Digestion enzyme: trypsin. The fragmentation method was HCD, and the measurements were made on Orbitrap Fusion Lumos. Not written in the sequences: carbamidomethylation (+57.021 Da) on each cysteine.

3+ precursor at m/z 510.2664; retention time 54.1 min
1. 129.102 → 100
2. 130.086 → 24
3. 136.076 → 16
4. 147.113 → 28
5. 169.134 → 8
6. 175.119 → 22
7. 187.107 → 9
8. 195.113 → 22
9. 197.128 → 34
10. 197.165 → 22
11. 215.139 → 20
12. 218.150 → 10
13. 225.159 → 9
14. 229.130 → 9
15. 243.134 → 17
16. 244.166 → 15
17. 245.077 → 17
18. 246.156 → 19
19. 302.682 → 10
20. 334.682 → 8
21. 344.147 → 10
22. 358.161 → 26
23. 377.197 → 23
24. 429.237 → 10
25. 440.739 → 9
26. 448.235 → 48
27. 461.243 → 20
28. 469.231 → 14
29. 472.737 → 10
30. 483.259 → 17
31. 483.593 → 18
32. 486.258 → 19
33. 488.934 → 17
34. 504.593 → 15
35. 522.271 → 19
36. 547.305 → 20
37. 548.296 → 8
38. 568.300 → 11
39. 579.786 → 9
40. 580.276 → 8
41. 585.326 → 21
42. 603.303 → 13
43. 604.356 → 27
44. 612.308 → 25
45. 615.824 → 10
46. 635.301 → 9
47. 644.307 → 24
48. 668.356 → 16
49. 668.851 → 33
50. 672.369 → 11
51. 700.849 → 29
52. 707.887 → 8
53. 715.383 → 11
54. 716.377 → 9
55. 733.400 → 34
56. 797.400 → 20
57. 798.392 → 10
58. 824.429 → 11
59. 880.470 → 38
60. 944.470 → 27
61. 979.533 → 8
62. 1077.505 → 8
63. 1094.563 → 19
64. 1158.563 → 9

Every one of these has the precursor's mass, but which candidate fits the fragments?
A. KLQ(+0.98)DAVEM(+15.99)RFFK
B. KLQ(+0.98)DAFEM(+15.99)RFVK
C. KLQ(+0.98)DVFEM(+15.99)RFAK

C; KLQ(+0.98)DVFEM(+15.99)RFAK. Matched fragment ions of the b and y series: 7 for A, 8 for B and 14 for C.

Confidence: 99%
Annotation: y1-H2O (129.102) | y1-NH3 (130.086) | y1 (147.113) | y2 (218.150) | b2-NH3 (225.159) | y5-CH4SO++ (302.682) | y5++ (334.682) | int Q(+0.98)DV (344.147) | int LQ(+0.98)D (358.161) | y7-CH4SO++ (440.739) | b4-NH3 (469.231) | y7++ (472.737) | b4 (486.258) | precursor-CH4SO+++ (488.934) | precursor-NH3+++ (504.593) | y8++ (522.271) | b5-NH3 (568.300) | y9++ (579.786) | b5 (585.326) | y5-CH4SO (604.356) | y10-CH4SO++ (612.308) | y10-H2O++ (635.301) | y10++ (644.307) | y5 (668.356) | y11-CH4SO++ (668.851) | y11++ (700.849) | y6-CH4SO (733.400) | y6 (797.400) | y7-CH4SO (880.470) | y7 (944.470) | y8-CH4SO (979.533) | y9-CH4SO (1094.563) | y9 (1158.563)